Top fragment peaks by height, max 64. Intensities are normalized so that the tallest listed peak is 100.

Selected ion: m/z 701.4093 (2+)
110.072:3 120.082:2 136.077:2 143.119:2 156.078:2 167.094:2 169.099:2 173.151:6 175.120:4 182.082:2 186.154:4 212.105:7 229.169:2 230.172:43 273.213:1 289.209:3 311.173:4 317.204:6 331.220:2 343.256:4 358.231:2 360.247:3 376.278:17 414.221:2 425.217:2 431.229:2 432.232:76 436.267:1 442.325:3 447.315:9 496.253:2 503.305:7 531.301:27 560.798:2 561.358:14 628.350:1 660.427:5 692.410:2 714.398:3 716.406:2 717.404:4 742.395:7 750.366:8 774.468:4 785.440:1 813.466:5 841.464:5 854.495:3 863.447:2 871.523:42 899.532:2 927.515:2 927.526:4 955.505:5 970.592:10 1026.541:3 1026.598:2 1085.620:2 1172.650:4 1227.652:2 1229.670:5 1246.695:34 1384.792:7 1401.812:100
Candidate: [TMT6plex]-SDVPNVNAK[TMT6plex], 99%
PTMs: a TMT 6/10/11-plex tag on the N-terminus and a TMT 6/10/11-plex tag on K9
Precursor error: +0.8 ppm
Bonds covered: 8 of 8
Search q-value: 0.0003
Neutral mass: 1400.804 Da
Peptide ends: one end was not made by the enzyme
Residues whose order the peaks leave open: none
Labelled peaks: 376.28 (y1+) | 447.32 (y2+) | 561.36 (y3+) | 660.43 (y4+) | 774.47 (y5+) | 871.52 (y6+) | 436.27 (y6++) | 970.59 (y7+) | 1085.62 (y8+) | 317.20 (b1+) | 432.23 (b2+) | 531.30 (b3+) | 628.35 (b4+) | 742.40 (b5+) | 841.46 (b6+) | 955.51 (b7+) | 1026.54 (b8+) | 854.50 (y6-NH3+) | 414.22 (b2-H2O+) | 289.21 (a1+) | 503.31 (a3+) | 714.40 (a5+) | 813.47 (a6+) | 927.52 (a7+) | 692.41 (prec-H2O++) | 1401.81 (prec+) | 212.11 (PN internal) | 311.17 (VPN internal) | 425.22 (PNVN internal) | 496.25 (PNVNA internal) | 230.17 (whole tag)

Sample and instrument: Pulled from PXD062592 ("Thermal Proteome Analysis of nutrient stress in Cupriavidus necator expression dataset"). Organism: Cupriavidus necator H16. The study examines how Cupriavidus necator H16 responds to nitrogen limitation, which induces PHA bioplastic production. Cells were grown 48 h in minimal gluconate medium with full or limited ammonium. They were compared by expression proteomics and by TMT-labelled thermal proteome profiling of intact cells across a heat gradient. The sample: strain: H16; material: cells. Digestion protease: trypsin. MS/MS acquired on Q Exactive. These are deconvoluted peaks, so an ion of higher charge, the precursor included, can appear at its 1+ m/z.